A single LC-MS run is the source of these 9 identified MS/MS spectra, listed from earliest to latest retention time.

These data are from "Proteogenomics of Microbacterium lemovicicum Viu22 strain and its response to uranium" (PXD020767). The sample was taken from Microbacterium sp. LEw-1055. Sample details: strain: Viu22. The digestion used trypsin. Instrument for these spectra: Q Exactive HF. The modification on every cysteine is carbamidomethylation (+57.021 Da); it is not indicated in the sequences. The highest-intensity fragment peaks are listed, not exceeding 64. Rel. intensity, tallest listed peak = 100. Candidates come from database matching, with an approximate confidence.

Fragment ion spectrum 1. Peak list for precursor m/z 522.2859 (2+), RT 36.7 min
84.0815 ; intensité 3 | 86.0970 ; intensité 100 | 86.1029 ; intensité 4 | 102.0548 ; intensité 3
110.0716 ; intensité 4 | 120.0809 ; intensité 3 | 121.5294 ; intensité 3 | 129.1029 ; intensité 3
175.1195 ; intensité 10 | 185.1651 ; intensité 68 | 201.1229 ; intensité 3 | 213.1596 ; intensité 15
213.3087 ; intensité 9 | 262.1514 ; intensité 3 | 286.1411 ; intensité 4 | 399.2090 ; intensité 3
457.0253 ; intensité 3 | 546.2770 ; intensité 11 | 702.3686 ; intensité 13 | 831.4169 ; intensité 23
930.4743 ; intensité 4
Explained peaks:
* 175.1195 = y1 +R
* 262.1514 = y2 +S
* 399.2090 = y3 +H
* 546.2770 = y4 +F
* 702.3686 = y6 +GV
* 831.4169 = y7 +E
* 930.4743 = y8 +V
* 213.1596 = b2 +IV
* 185.1651 = a2
* 286.1411 = internal VEG
* 86.0970 = imm. L/I
* 102.0548 = imm. E
* 110.0716 = imm. H
* 120.0809 = imm. F
Peptide call: IVEGVFHSR
Confidence: 99%
Modifications: none; Formula: C47H74N14O13; Calculated monoisotopic mass: 1042.5560 Da; Error: +1.2 ppm; Intensity explained: 90%; Observed mass: 1042.557 Da; Residues whose order the peaks leave open: G4-V5

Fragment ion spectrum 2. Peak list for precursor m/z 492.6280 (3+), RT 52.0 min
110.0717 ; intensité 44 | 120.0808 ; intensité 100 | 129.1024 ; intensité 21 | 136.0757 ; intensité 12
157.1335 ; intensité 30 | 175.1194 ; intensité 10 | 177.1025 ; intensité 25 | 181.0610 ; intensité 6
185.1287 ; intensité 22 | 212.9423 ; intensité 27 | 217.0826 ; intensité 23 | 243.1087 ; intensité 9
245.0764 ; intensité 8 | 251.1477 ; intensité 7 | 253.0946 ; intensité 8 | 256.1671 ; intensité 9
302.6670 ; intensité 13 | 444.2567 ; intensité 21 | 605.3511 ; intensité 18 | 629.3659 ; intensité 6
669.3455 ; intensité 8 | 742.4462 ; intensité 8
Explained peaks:
* 175.1194 = y1 +R
* 444.2567 = y4 +PAT
* 629.3659 = y6 +GK
* 742.4462 = y7 +I
* 185.1287 = b2 +LA
* 256.1671 = b3 +A
* 157.1335 = a2
* 110.0717 = imm. H
Peptide call: LAALLHDIGKPATR
Confidence: 90%
Modifications: none; Formula: C66H114N20O18; Calculated monoisotopic mass: 1474.8620 Da; Error: +0.1 ppm; Intensity explained: 34%; Observed mass: 1474.862 Da; Residues whose order the peaks leave open: L1-A2, L4-D7, G9-K10, P11-T13

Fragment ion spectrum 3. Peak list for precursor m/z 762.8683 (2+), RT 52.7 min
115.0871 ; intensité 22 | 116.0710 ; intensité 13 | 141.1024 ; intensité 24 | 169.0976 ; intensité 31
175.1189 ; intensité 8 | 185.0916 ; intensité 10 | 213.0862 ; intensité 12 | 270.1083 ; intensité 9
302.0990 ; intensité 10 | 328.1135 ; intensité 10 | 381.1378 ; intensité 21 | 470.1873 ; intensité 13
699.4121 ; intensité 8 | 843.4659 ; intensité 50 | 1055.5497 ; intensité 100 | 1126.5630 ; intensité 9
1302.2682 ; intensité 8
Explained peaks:
* 175.1189 = y1 +R
* 699.4121 = y7
* 843.4659 = y9 +GS
* 1055.5497 = y11 +PD
* 302.0990 = b3 +EGD
* 470.1873 = b5 +PA
* 381.1378 = b4-H2O
* 141.1024 = internal PA-CO
* 169.0976 = internal PA
* 185.0916 = internal DP-CO
* 213.0862 = internal DP
* 270.1083 = internal GDP
Peptide call: EGDPAPDGSGPVSLAR
Confidence: 90%
Modifications: none; Formula: C63H101N19O25; Calculated monoisotopic mass: 1523.7216 Da; Error: +0.3 ppm; Intensity explained: 83%; Observed mass: 1523.722 Da; Residues whose order the peaks leave open: E1-D3, P4-A5, P6-D7, G8-S9, G10-A15

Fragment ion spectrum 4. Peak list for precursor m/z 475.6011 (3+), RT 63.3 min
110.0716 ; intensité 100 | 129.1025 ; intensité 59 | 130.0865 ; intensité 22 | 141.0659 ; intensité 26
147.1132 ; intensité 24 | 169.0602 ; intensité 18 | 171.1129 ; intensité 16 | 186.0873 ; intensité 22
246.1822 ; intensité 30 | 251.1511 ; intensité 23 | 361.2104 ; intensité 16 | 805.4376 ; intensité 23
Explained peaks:
* 147.1132 = y1 +K
* 246.1822 = y2 +V
* 361.2104 = y3 +D
* 805.4376 = y7
* 186.0873 = b2 +AN
* 129.1025 = y1-H2O
* 130.0865 = y1-NH3
* 169.0602 = b2-NH3
* 251.1511 = internal LH
* 110.0716 = imm. H
Peptide call: ANAILHPYAIDVK
Confidence: 90%
Modifications: none; Formula: C66H105N17O18; Calculated monoisotopic mass: 1423.7823 Da; Error: -0.6 ppm; Intensity explained: 89%; Observed mass: 1423.781 Da; Residues whose order the peaks leave open: A1-N2, A3-H6, P7-I10

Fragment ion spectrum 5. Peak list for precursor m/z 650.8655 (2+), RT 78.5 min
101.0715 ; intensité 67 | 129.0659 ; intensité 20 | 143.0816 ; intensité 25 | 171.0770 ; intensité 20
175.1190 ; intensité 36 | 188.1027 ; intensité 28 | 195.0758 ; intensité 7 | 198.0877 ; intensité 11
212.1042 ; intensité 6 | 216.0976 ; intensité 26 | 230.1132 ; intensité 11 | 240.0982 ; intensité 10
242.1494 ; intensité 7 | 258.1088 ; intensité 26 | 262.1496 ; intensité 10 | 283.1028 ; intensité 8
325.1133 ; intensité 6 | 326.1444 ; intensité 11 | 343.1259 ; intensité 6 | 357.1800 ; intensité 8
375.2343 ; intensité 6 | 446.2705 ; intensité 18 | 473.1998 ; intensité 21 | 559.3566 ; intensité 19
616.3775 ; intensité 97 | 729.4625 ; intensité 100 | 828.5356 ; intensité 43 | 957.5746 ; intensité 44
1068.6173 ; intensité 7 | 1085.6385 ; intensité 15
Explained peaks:
* 175.1190 = y1 +R
* 262.1496 = y2 +S
* 375.2343 = y3 +L
* 446.2705 = y4 +A
* 559.3566 = y5 +L
* 616.3775 = y6 +G
* 729.4625 = y7 +I
* 828.5356 = y8 +V
* 957.5746 = y9 +E
* 1085.6385 = y10 +Q
* 216.0976 = b2 +NT
* 473.1998 = b4 +QE
* 198.0877 = b2-H2O
* 326.1444 = b3-H2O
* 188.1027 = a2
* 212.1042 = internal TQ-H2O
* 230.1132 = internal TQ
* 240.0982 = internal QE-H2O
* 242.1494 = internal GLA
* 258.1088 = internal QE
* 357.1800 = internal QEV
* 101.0715 = imm. Q
Peptide call: NTQEVIGLALSR
Confidence: 99%
Modifications: none; Formula: C55H97N17O19; Calculated monoisotopic mass: 1299.7147 Da; Error: +1.4 ppm; Intensity explained: 86%; Observed mass: 1299.716 Da; Residues whose order the peaks leave open: N1-T2

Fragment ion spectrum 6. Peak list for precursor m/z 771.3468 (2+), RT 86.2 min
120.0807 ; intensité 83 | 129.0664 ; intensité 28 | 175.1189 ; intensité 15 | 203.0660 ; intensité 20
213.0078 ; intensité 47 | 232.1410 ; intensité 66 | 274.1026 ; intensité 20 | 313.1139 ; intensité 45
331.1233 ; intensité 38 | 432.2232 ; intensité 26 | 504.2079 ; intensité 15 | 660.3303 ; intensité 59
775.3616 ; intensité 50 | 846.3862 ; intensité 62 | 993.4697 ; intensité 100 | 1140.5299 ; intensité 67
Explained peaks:
* 175.1189 = y1 +R
* 232.1410 = y2 +G
* 432.2232 = y4 +AE
* 660.3303 = y6 +VE
* 775.3616 = y7 +D
* 846.3862 = y8 +A
* 993.4697 = y9 +F
* 1140.5299 = y10 +F
* 129.0664 = b2 +GA
* 331.1233 = b4 +SD
* 313.1139 = b4-H2O
* 203.0660 = internal SD
* 274.1026 = internal ASD
* 120.0807 = imm. F
Peptide call: GASDAFFADVEAEGR
Confidence: 99%
Modifications: none; Formula: C66H96N18O25; Calculated monoisotopic mass: 1540.6794 Da; Error: -0.2 ppm; Intensity explained: 92%; Observed mass: 1540.679 Da; Residues whose order the peaks leave open: G1-A2, S3-D4, V10-E11, A12-E13

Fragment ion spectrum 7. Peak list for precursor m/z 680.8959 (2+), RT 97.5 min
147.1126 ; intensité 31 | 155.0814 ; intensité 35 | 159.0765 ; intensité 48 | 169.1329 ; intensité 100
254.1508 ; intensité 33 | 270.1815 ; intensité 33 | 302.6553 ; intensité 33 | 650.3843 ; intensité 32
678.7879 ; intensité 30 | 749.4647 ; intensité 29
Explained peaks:
* 147.1126 = y1 +K
* 650.3843 = y6
* 749.4647 = y7 +V
* 159.0765 = b2 +TG
* 254.1508 = internal VGP
Peptide call: TGVGPVTVALATFK
Confidence: 90%
Modifications: none; Formula: C63H105N15O18; Calculated monoisotopic mass: 1359.7762 Da; Error: +0.8 ppm; Intensity explained: 43%; Observed mass: 1359.777 Da; Residues whose order the peaks leave open: T1-G2, V3-T7, A9-F13

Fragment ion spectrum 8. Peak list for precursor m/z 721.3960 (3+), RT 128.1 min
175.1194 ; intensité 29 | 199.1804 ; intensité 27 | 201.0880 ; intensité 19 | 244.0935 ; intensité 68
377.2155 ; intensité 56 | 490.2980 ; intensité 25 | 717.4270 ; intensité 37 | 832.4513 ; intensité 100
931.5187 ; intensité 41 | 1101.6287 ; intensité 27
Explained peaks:
* 175.1194 = y1 +R
* 377.2155 = y3 +TT
* 490.2980 = y4 +L
* 717.4270 = y6 +QV
* 832.4513 = y7 +D
* 931.5187 = y8 +V
* 1101.6287 = y10 +GL
* 199.1804 = a2
* 201.0880 = internal EA
* 244.0935 = internal DQ
Peptide call: ILSGVEAVEYGLVDQVLTTR
Confidence: 90%
Modifications: none; Formula: C96H160N24O32; Calculated monoisotopic mass: 2161.1630 Da; Error: +1.4 ppm; Intensity explained: 100%; Observed mass: 2161.166 Da; Residues whose order the peaks leave open: I1-Y10, G11-L12, Q15-V16

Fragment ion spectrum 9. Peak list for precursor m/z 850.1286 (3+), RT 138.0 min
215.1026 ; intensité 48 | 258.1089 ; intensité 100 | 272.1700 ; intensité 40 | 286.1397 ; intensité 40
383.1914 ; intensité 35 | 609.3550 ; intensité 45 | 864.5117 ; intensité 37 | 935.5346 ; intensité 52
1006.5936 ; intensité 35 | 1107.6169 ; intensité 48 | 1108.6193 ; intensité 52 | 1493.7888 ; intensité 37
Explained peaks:
* 272.1700 = y2 +PR
* 609.3550 = y5 +HTV
* 864.5117 = y8 +GVV
* 935.5346 = y9 +A
* 1006.5936 = y10 +A
* 1107.6169 = y11 +T
* 1493.7888 = y15
* 215.1026 = b2 +VD
* 286.1397 = b3 +A
* 258.1089 = internal DAA
* 1108.6193 = y11 13C
Peptide call: VDAAASVVASALSDALTAAGVVHTVPR
Confidence: 90%
Modifications: none; Formula: C110H186N32O37; Calculated monoisotopic mass: 2547.3657 Da; Error: -0.7 ppm; Intensity explained: 94%; Observed mass: 2547.364 Da; Residues whose order the peaks leave open: V1-D2, A4-L12, S13-L16, G20-V22, H23-V25, P26-R27